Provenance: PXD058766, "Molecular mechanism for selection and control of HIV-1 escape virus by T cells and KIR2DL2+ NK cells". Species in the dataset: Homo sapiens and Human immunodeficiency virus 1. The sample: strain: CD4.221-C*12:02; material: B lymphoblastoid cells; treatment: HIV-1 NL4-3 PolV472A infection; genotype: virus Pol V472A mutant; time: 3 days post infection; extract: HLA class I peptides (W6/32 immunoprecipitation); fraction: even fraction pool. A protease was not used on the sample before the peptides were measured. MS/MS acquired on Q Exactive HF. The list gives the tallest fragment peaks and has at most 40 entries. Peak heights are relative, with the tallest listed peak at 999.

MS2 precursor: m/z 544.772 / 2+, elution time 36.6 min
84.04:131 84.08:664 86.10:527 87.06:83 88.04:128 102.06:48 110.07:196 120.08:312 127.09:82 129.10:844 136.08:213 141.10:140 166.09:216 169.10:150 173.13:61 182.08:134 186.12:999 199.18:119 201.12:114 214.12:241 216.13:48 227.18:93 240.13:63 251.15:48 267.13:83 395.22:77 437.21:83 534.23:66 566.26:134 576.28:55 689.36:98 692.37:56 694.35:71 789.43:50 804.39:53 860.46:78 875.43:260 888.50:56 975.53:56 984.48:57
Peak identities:
182.08	y1 +Y
576.28	y4 +HEK
689.36	y5 +L
804.39	y6 +D
875.43	y7 +A
214.12	b2 +NV
87.06	a1
186.12	a2
251.15	int. LH
437.21	int. ADLH
84.04	imm E-H2O
84.08	imm K-NH3
86.10	imm L/I
88.04	imm D
102.06	imm E
110.07	imm H
136.08	imm Y
Proposed peptides:
1. NVADLHEKY: 0.99
Modifications: none | Molecular formula: C48H73N13O16 | Calculated monoisotopic mass: 1087.5298 Da | Explained intensity: 57% | Protein match: Proteasome subunit beta type-5 (PSMB5, P28074) | Protein positions: 250-258 | Order not fixed by the main ion series: N1-V2, H6-K8